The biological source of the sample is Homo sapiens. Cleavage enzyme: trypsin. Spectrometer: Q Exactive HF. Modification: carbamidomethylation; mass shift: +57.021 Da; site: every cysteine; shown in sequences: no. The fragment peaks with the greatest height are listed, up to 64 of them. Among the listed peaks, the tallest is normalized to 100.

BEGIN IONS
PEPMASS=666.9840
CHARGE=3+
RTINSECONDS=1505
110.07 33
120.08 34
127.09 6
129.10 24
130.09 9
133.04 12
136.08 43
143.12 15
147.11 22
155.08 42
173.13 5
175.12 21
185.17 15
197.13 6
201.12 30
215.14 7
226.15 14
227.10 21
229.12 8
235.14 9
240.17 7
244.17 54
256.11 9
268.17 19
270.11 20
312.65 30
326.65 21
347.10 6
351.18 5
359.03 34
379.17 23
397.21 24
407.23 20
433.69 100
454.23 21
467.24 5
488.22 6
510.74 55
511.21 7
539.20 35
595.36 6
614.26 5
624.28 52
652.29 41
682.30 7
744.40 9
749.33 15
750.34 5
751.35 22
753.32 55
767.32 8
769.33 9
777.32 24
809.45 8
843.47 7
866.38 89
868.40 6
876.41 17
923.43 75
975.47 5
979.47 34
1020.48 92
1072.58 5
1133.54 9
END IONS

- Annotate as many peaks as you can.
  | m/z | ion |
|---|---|
| 110.07 | immonium H |
| 127.09 | internal PG-CO |
| 129.10 | y1-H2O |
| 130.09 | y1-NH3 |
| 133.04 | immonium C(cam) |
| 136.08 | immonium Y |
| 147.11 | y1 |
| 155.08 | internal PG |
| 201.12 | internal DL-CO |
| 226.15 | y2-H2O |
| 229.12 | internal DL |
| 244.17 | y2 |
| 268.17 | internal LPG |
| 270.11 | b5++ |
| 326.65 | b6++ |
| 347.10 | internal EGC |
| 351.18 | a4 |
| 379.17 | b4 |
| 397.21 | internal PGLE |
| 407.23 | y3 |
| 433.69 | b8++ |
| 454.23 | internal PGLEG |
| 488.22 | internal CLVD |
| 510.74 | y9++ |
| 511.21 | a5 |
| 539.20 | b5 |
| 614.26 | internal PGLEGC |
| 624.28 | y5 |
| 652.29 | b6 |
| 751.35 | b7 |
| 753.32 | y6 |
| 866.38 | b8 |
| 923.43 | y8 |
| 979.47 | b9 |
| 1020.48 | y9 |
| 1133.54 | b11 |

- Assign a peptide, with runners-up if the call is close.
  PSGHCLVDLPGLEGCYPK (99%)

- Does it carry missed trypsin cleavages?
  Zero missed sites.